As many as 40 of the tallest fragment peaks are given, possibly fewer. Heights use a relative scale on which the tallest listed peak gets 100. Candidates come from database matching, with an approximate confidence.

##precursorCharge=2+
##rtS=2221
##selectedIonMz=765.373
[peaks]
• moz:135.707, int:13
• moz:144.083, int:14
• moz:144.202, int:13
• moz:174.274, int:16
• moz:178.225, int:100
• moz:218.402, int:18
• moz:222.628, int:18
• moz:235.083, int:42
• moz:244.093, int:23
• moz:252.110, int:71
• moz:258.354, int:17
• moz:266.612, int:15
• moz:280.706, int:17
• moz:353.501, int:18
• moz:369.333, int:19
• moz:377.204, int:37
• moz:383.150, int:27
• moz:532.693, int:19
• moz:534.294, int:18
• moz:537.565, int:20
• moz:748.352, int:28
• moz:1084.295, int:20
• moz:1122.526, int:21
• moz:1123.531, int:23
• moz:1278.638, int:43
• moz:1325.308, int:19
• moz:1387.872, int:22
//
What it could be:
1. NHMNNLTNTITEK (0.90)
Mods: none
Chemical formula: C62H104N20O23S
Calculated mass: 1528.7304 Da
Cleavages seen: 3 of 12
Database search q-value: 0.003
Protein match: ATP-dependent 6-phosphofructokinase, putative (PBANKA_0919900, A0A509AK36)
Location: 1220-1232
Species: Plasmodium berghei
Precursor neutral mass: 1528.731 Da
Residues whose order the peaks leave open: N1-H2, N4-I10, T11-K13
Matched peaks: 377.204 = y3, 1278.638 = y11, 252.110 = b2, 383.150 = b3, 235.083 = b2-NH3

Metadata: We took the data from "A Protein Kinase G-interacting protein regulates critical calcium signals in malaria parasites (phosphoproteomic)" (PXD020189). The sample under study is from Plasmodium berghei ANKA. Sample details: strain: ANKA. Proteins were digested with trypsin. Which instrument? Orbitrap Fusion Lumos.